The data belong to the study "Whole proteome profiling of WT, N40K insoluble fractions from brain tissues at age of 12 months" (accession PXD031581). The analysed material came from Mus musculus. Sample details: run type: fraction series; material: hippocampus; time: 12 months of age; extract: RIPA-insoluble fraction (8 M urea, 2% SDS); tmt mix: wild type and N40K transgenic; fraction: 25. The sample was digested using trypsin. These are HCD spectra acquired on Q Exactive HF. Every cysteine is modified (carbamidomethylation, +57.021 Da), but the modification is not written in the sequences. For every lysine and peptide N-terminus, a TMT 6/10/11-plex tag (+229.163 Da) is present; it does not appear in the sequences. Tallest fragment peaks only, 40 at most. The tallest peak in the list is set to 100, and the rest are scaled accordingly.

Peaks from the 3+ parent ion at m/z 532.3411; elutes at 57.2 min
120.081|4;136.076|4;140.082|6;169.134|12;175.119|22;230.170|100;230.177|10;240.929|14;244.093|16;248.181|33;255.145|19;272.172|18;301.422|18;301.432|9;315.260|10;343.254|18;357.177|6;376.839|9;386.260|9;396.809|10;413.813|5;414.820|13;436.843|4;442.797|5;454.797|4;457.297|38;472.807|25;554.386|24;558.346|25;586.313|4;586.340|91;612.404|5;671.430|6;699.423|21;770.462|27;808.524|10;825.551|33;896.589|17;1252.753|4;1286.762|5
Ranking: {"LNELAPVKPR": 0.99}
PTMs: only the fixed ones; Chemical formula: C67[13C]8H129N17[15N]2O18; Theoretical neutral mass: 1593.9972 Da; Mass error: +2.7 ppm; Matched intensity: 72%; Cleavages seen: 7 of 9; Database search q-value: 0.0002; Protein match: High affinity choline transporter 1 (Slc5a7, Q8BGY9); Species: Mus musculus; Observed mass: 1594.001 Da
Peak labels: y(1) 175.119 | whole tag 230.170 | NE internal 244.093 | y(2)-NH3 255.145 | y(2) 272.172 | a(1) 315.260 | b(1) 343.254 | NEL internal 357.177 | b(2) 457.297 | PVK internal 554.386 | a(3) 558.346 | b(3) 586.340 | y(3)-NH3 612.404 | a(4) 671.430 | b(4) 699.423 | b(5) 770.462 | y(5)-NH3 808.524 | y(5) 825.551 | y(6) 896.589 | y(9) 1252.753